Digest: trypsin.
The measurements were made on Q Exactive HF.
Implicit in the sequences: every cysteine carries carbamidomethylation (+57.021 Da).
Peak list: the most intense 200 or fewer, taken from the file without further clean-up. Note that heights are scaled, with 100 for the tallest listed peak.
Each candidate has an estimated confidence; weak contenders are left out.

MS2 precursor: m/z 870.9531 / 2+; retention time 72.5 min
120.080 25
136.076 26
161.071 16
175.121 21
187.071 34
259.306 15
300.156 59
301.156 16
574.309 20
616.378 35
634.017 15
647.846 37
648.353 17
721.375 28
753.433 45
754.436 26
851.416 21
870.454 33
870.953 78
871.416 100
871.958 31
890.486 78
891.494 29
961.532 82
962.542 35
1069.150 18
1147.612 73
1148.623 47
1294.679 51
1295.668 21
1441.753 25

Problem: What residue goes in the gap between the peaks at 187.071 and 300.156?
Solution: It works out to 113.085, which fits leucine or isoleucine (L/I) (residue mass 113.084).

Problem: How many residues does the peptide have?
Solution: The peptide is 14 residues long.

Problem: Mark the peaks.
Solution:
y1: 175.121
y5: 616.378
y6: 753.433
y7: 890.486
y8: 961.532
y9: 1147.612
y9++: 574.309
y10: 1294.679
y10++: 647.846
y11: 1441.753
y11++: 721.375
b2: 187.071
b3: 300.156
b7: 851.416
parent++: 870.953
imm F: 120.080
y10++ isotope: 648.353
y6 isotope: 754.436
y7 isotope: 891.494
y8 isotope: 962.542
y9 isotope: 1148.623

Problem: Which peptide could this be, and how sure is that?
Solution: GELFFWAHHQLTVR
Confidence: 99%
Other candidates: none close